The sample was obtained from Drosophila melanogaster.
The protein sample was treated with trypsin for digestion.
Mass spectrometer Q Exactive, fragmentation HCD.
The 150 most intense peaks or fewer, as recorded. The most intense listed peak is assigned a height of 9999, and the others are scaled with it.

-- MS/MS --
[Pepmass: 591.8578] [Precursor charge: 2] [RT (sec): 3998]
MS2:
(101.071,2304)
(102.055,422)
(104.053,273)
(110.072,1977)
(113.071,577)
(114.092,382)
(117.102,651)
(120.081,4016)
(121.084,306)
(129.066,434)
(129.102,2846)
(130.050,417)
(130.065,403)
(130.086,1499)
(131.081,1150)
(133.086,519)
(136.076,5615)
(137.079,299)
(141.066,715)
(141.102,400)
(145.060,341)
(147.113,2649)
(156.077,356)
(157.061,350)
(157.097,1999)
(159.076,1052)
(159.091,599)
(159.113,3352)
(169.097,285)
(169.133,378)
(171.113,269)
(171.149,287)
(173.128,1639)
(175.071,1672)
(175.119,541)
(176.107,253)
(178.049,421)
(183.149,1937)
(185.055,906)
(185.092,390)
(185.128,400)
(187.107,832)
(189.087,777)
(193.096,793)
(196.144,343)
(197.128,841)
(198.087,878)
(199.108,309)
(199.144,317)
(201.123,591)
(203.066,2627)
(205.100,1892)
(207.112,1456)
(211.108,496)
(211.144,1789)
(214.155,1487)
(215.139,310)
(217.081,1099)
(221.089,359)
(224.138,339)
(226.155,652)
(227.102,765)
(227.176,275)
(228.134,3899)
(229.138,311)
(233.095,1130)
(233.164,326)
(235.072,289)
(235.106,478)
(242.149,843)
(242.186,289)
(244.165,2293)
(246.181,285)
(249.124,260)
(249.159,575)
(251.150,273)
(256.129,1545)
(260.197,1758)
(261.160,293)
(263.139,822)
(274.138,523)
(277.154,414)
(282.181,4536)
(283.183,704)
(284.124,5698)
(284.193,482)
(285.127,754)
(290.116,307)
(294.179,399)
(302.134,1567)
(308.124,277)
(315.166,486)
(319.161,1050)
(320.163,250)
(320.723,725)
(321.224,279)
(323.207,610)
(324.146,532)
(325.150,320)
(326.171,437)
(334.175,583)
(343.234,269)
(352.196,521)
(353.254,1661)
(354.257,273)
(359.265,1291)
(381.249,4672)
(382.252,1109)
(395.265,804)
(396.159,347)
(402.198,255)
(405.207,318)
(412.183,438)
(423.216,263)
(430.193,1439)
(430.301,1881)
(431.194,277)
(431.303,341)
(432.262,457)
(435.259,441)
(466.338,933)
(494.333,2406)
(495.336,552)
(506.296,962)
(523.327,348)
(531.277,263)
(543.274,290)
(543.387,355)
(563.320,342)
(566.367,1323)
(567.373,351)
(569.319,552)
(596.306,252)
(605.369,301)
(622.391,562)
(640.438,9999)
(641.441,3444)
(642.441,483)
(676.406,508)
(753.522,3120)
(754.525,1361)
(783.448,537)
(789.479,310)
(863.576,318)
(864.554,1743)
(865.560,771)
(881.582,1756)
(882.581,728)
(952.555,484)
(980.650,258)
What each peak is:
| m/z | ion |
|---|---|
| 101.071 | imm. Q |
| 129.102 | y1-H2O |
| 130.086 | y1-NH3 |
| 147.113 | y1 |
| 175.071 | a2 |
| 185.055 | b2-H2O |
| 203.066 | b2 |
| 242.186 | y2-H2O |
| 260.197 | y2 |
| 274.138 | a3 |
| 282.181 | int. PIA |
| 283.183 | int. PIA M+1 |
| 284.124 | b3-H2O |
| 285.127 | b3-H2O M+1 |
| 302.134 | b3 |
| 315.166 | int. SVQ |
| 320.723 | y6²⁺ |
| 321.224 | y6²⁺ M+1 |
| 359.265 | y3 |
| 381.249 | int. PIAV |
| 382.252 | int. PIAV M+1 |
| 395.265 | int. IPIA |
| 402.198 | a4 |
| 412.183 | b4-H2O |
| 430.193 | b4 |
| 430.301 | y4 |
| 431.194 | b4 M+1 |
| 431.303 | y4 M+1 |
| 494.333 | int. PIAVL |
| 495.336 | int. PIAVL M+1 |
| 543.274 | b5 |
| 543.387 | y5 |
| 640.438 | y6 |
| 641.441 | y6 M+1 |
| 642.441 | y6 M+2 |
| 753.522 | y7 |
| 754.525 | y7 M+1 |
| 864.554 | y8-NH3 |
| 865.560 | y8-NH3 M+1 |
| 881.582 | y8 |
| 882.581 | y8 M+1 |
| 980.650 | y9 |
ID: DSVQIPIAVLK
Chance of being right: 99%
Explained intensity: 47%; Backbone bonds with an ion: 9 of 10; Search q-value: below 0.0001; Species: Drosophila melanogaster; Neutral mass: 1181.701 Da; Residues whose order the peaks leave open: D1-S2